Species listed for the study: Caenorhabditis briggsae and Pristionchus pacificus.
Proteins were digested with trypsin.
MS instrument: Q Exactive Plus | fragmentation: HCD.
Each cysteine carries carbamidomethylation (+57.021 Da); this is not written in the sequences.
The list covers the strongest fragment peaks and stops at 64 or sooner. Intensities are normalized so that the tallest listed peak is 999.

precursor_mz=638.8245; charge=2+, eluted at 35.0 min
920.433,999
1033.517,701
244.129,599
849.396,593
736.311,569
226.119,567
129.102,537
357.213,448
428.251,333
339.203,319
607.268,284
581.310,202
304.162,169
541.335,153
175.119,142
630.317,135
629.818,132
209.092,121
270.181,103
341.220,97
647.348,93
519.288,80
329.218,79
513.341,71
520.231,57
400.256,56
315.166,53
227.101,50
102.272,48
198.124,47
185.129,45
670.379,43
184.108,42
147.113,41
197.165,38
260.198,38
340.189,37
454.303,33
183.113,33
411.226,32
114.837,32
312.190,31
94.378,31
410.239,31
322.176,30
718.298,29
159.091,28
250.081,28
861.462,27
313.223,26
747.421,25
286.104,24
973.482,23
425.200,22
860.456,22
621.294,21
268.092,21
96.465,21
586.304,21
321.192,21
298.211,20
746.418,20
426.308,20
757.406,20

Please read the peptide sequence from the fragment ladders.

Precursor: m/z 638.8245; charge: 2+; neutral mass: 1275.634 Da.

In the y series, reading runs from the C-terminus and begins at water plus a proton (19.018):
y1 175.119: +156.101 = R
y2 304.162: +129.043 = E
y(n) 607.268: +303.106 = an unassigned stretch
y(n) 736.311: +129.043 = E
y(n) 849.396: +113.085 = L/I
y(n) 920.433: +71.037 = A
y(n) 1033.517: +113.084 = L/I
Mass difference, last y ion to MH+: 243.12 = a gap (could be D + K, or R + S, in either order)

b series, N-terminal end first, starting from the mass of a proton (1.007):
b2 244.129: +243.122 = a gap (could be D + K, or R + S, in either order)
b3 357.213: +113.084 = L/I
b4 428.251: +71.038 = A
b5 541.335: +113.084 = L/I
b6 670.379: +129.044 = E
b7 757.406: +87.027 = S
b9 973.482: +216.076 = a gap (could be D + T, or E + S, in either order)
Gap from the last b ion to MH+ - H2O: 285.15 = a gap (could be E + R, or V + W, in either order)

Partial sequence: [gap 243.122]LALES[gap 216.076]ER. Leu and Ile weigh the same, so both are written L.

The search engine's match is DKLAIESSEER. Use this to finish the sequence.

243.122 = DK (calculated 243.122)
216.076 = SE (calculated 216.075)
Peptide mass: 1275.631 Da (calculated).

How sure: 99%
Matched peaks:
920.433 → y8
1033.517 → y9
244.129 → b2
849.396 → y7
736.311 → y6
226.119 → b2-18
357.213 → b3
428.251 → b4
339.203 → b3-18
607.268 → y5
581.310 → y10(2+)
304.162 → y2
541.335 → b5
175.119 → y1
630.317 → precursor-18(2+) M+1
629.818 → precursor-18(2+)
329.218 → a3
513.341 → a5
400.256 → a4
227.101 → b2-17
185.129 → internal LA
670.379 → b6
340.189 → b3-17
411.226 → b4-17
410.239 → b4-18
718.298 → y6-18
313.223 → internal KLA
973.482 → b9
425.200 → y7(2+)
298.211 → internal LAI
426.308 → internal KLAI
757.406 → b7